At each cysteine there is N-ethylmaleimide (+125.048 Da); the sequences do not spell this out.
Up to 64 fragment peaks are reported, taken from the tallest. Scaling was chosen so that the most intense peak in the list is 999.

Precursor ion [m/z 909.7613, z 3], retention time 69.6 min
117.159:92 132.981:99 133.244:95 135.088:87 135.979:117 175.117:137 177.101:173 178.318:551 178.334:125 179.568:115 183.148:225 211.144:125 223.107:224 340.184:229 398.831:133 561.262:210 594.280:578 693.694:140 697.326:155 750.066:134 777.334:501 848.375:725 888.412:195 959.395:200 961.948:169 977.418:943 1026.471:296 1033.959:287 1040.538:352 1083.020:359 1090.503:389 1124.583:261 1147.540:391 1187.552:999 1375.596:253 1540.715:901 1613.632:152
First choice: GFTQEIEIQHDLEPIEASEEDAAR (fairly high, 90%)
Molecular formula: C116H179N31O45 | Calculated mass: 2726.2671 Da | Mass error: -1.9 ppm | Cleavages seen: 11 of 23 | Residues whose order the peaks leave open: G1-Q4, I8-E13, S18-E19, E20-A23
Fragment matches:
117.159 92 n/a
132.981 99 n/a
133.244 95 n/a
135.088 87 n/a
135.979 117 n/a
175.117 137 y1
177.101 173 a2
178.318 551 n/a
178.334 125 n/a
179.568 115 n/a
183.148 225 internal PI-28
211.144 125 internal PI
223.107 224 n/a
340.184 229 internal LEP
398.831 133 n/a
561.262 210 y5
594.280 578 y11^2
693.694 140 n/a
697.326 155 n/a
750.066 134 n/a
777.334 501 y7
848.375 725 y8
888.412 195 n/a
959.395 200 y9-18
961.948 169 y17^2
977.418 943 y9
1026.471 296 y18^2
1033.959 287 n/a
1040.538 352 n/a
1083.020 359 y19^2
1090.503 389 y10
1124.583 261 n/a
1147.540 391 y20^2
1187.552 999 y11
1375.596 253 n/a
1540.715 901 b13
1613.632 152 n/a

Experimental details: Species listed for the study: Yarrowia lipolytica and Rhodotorula toruloides. Experimental condition: strain: IFO0880; material: cells; method: label-free data-dependent acquisition, Orbitrap Fusion Lumos. The proteins had been digested by trypsin. MS2 fragmentation method: HCD.